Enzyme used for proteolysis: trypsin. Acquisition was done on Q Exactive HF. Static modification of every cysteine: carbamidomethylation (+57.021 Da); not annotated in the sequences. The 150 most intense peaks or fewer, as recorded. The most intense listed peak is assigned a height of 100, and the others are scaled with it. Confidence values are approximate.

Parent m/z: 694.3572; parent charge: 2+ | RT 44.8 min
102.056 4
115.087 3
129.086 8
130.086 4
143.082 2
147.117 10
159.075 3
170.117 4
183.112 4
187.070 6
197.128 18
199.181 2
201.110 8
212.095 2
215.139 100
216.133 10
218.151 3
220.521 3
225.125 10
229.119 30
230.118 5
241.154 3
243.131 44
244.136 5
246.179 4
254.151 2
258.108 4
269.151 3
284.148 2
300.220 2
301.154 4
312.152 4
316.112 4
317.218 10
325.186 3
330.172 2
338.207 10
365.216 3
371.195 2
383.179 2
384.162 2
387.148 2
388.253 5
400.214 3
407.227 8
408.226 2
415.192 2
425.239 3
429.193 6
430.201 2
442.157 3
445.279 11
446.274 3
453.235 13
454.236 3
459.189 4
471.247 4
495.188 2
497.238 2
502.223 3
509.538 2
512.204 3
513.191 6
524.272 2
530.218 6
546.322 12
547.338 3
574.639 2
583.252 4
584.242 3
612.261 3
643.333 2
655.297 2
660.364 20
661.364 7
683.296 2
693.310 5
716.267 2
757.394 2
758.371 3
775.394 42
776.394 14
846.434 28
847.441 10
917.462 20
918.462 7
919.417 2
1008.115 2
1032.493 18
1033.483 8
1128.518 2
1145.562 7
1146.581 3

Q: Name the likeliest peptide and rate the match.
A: EILDAAN[Deamidated]NTGAAVK - 98%

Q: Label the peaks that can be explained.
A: 215.139 = a2 | 243.131 = b2 | 775.394 = y8 | 229.119 = internal LD | 846.434 = y9 | 660.364 = y7 | 917.462 = y10 | 1032.493 = y11 | 776.394 = y8 M+1 | 453.235 = b4-H2O | 546.322 = y6 | 445.279 = y5 | 338.207 = b3-H2O | 847.441 = y9 M+1 | 317.218 = y3 | 225.125 = b2-H2O | 918.462 = y10 M+1 | 1145.562 = y12 | 661.364 = y7 M+1 | 187.070 = internal DA | 244.136 = b2 M+1 | 388.253 = y4 | 246.179 = y2 | 130.086 = y1-NH3 | 471.247 = b4 | 102.056 = a1 | 258.108 = internal DAA | 115.087 = internal AA-CO | 159.075 = internal TG | 758.371 = y8-NH3 | 454.236 = b4-H2O M+1 | 143.082 = internal AA | 757.394 = y8-H2O | 524.272 = b5-H2O | 643.333 = y7-NH3

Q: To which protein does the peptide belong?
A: Small ribosomal subunit protein uS7 (rpsG, Q97SQ4), residues 123 to 136.

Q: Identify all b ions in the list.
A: b2 and b4.

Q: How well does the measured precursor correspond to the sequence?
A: The calculated value is m/z 694.3568, and the resulting error is +0.6 ppm.

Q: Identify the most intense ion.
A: The ion a2 gives the peak at m/z 215.139; it corresponds to the first 2 residues (EI), charge 1+, minus CO.